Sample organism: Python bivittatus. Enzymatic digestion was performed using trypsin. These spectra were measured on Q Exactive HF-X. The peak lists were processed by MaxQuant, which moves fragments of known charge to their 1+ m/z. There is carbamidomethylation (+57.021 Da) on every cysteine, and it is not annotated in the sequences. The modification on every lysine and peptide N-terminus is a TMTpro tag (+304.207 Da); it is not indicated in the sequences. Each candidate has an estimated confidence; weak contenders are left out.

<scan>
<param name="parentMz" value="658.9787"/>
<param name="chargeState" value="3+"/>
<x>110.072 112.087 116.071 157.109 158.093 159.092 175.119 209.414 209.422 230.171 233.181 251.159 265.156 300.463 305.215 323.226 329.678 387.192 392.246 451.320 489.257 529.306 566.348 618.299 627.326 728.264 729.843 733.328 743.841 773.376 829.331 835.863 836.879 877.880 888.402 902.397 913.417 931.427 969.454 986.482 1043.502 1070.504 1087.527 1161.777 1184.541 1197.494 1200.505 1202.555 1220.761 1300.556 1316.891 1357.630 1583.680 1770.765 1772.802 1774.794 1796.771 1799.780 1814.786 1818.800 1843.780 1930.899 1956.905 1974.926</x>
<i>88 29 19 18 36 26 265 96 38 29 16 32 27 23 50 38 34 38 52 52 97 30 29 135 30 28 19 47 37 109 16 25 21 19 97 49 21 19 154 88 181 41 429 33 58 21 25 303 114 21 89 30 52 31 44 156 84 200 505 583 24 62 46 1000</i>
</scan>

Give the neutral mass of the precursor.
Neutral mass: 1973.914 Da; formula: (m/z − 1.00728) × 3.

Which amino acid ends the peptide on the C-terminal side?
R, that is, arginine.

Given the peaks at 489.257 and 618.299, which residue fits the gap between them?
The match is glutamate (E): gap 129.042, residue mass 129.043.

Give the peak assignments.
1974.926 is p; 1087.527 is y8; 1202.555 is y9; 175.119 is y1; 969.454 is y7-NH3; 618.299 is y4; 773.376 is b4; 489.257 is y3; 888.402 is b5; 986.482 is y7; 110.072 is H immonium; 1184.541 is y9-H2O; 1583.680 is y12; 392.246 is b1; 305.215 is cleaved tag; 733.328 is y5; 1070.504 is y8-NH3; 387.192 is b4++; 743.841 is b10++; 158.093 is y1-NH3; 329.678 is b3++; 1357.630 is b9; 529.306 is b2; 112.087 is R-NH3 immonium; 265.156 is b2++; 159.092 is W immonium; 1300.556 is y10-NH3; 836.879 is b11++; 157.109 is y1-H2O

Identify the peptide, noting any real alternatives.
SHEDDTPRDEWQR - very high

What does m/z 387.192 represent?
The peak at m/z 387.192 is the ion b4++, which here means the first 4 residues (SHED), charge 2+.